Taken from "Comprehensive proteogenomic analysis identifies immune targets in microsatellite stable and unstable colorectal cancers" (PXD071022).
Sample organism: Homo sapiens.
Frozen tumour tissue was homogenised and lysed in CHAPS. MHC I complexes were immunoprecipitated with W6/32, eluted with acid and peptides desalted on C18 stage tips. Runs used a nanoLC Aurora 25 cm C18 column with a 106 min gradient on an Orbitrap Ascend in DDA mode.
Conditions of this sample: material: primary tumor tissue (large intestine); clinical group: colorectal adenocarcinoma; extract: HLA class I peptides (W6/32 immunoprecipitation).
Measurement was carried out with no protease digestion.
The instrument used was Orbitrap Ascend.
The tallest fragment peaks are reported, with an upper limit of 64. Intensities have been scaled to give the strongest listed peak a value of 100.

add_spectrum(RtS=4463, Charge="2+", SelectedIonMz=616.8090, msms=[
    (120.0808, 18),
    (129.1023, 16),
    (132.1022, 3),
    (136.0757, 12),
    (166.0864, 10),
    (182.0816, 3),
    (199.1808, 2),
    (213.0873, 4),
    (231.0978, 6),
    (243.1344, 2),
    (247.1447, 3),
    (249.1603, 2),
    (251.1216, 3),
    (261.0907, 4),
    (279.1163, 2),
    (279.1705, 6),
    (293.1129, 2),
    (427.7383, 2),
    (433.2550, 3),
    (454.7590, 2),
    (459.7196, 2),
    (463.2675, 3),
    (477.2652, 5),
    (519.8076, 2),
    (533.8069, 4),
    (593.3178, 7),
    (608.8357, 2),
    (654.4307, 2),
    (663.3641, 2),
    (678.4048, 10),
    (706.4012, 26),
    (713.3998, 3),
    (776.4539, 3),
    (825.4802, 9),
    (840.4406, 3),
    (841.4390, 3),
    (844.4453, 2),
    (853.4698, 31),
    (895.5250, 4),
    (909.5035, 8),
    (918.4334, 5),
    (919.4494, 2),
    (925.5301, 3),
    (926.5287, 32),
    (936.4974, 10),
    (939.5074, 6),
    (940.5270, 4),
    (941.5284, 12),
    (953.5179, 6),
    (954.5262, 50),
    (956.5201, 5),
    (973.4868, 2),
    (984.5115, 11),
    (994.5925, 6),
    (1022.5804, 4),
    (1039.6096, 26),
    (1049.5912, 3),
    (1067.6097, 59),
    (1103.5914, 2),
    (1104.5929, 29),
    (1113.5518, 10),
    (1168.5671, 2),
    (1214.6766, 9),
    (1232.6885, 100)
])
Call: REHGLIFMET
ID confidence: 0.95
Formula: C54H85N15O16S
Calculated monoisotopic mass: 1231.6019 Da
Share of listed intensity explained: 21%
Cleavages seen: 5 of 9
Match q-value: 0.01
Precursor neutral mass: 1231.603 Da
Residues whose order the peaks leave open: R1-L5
Marked peaks:
b5 593.32
b6 706.40
b7 853.47
b8 984.51
b9 1113.55
y2-H2O 231.10
a6 678.40
a7 825.48
a8 956.52
F immonium 120.08
Apparently also in the isolation window: KYYRQTLLF, 2+, precursor 616.35. Ions: y1 166.09, y2 279.17, b6 840.44, y7 940.53, b7 953.52, y8 1103.59